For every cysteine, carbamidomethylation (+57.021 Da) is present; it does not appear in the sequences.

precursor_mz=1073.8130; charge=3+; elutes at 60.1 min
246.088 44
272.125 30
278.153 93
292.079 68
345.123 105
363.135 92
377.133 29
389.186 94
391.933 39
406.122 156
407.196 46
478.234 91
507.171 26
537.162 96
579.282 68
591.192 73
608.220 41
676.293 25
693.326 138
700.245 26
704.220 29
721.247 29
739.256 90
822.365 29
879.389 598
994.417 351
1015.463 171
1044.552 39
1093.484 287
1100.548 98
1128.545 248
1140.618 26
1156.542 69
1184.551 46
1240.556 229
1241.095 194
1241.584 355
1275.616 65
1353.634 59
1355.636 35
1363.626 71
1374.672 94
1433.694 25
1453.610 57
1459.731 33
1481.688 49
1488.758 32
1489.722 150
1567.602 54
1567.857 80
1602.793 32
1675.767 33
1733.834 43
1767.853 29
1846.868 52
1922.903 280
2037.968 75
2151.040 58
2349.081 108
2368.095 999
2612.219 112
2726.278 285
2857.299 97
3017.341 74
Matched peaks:
278.15 → y2
407.20 → y3
478.23 → y4
579.28 → y5
693.33 → y6
822.37 → y7
879.39 → y8
994.42 → y9
1093.48 → y10
1240.56 → y11
1353.63 → y12
1481.69 → y14
2037.97 → y19
2151.04 → y20
2368.10 → y22
1184.55 → y22^2+
1241.10 → y23^2+
2612.22 → y24
2726.28 → y25
1363.63 → y25^2+
2857.30 → y26
3017.34 → y27
363.14 → b3
608.22 → b5
739.26 → b6
1453.61 → b12
389.19 → y3-H2O
676.29 → y6-NH3
345.12 → b3-H2O
591.19 → b5-NH3
721.25 → b6-H2O
272.13 → int(VDG)
292.08 → int(CM)
377.13 → int(MNM)
406.12 → int(CMN)
507.17 → int(TCMN)
537.16 → int(CMNM)
Likeliest peptide: TTCMNMIGCLDRPTSGAIFVDGENTAEMK
Confidence: very high
Other possibilities: n/a
Modified residues: only the fixed ones
Error: -0.1 ppm
Explained intensity: 69%
Backbone bonds with an ion: 21 of 28
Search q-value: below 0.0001
Measured neutral mass: 3218.417 Da

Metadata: Conditions of this sample: organism: Treponema phagedenis; material: cell pellet. Peptides were produced with trypsin as the protease. Data were collected on Q Exactive.